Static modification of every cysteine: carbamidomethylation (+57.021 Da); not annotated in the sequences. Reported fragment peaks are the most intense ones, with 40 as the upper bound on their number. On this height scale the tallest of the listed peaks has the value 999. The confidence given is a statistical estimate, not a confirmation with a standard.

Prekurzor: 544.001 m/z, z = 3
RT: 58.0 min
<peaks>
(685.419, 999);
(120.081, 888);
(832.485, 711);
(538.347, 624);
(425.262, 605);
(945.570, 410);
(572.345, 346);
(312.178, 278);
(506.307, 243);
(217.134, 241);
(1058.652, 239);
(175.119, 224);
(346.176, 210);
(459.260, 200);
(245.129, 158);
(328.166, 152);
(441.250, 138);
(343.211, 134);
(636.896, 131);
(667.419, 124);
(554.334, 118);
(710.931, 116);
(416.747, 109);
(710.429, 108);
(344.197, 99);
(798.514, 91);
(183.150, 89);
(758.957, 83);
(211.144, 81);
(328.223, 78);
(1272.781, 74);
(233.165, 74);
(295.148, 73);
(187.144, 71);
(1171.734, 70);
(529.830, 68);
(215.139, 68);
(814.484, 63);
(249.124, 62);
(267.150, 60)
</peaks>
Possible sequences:
1. LPFTILLFFLLHR [50%]
2. IPFTILLFFLLHR [50%]
Neutral mass: 1628.981 Da
Fragment annotation for the leading candidate:
120.081 → Imm-F
175.119 → y1
183.150 → a2
187.144 → internal-TI-CO
211.144 → b2
215.139 → internal-TI
217.134 → internal-PF-CO
245.129 → internal-PF
249.124 → internal-FT
295.148 → y2-NH3
312.178 → y2
328.166 → internal-PFT-H2O
328.223 → internal-TIL
343.211 → y5(2+)
346.176 → internal-PFT
416.747 → y6(2+)
425.262 → y3
441.250 → b4-H2O
459.260 → b4
506.307 → y12(3+)
529.830 → y8(2+)
538.347 → y4
554.334 → b5-H2O
572.345 → b5
636.896 → y10(2+)
667.419 → b6-H2O
710.429 → y11(2+)
710.931 → y11(2+) iso1
758.957 → y12(2+)
798.514 → b7
832.485 → y6
1058.652 → y8
1171.734 → y9
1272.781 → y10

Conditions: Sample species: Homo sapiens. Cleaved with trypsin. Frag. method: HCD.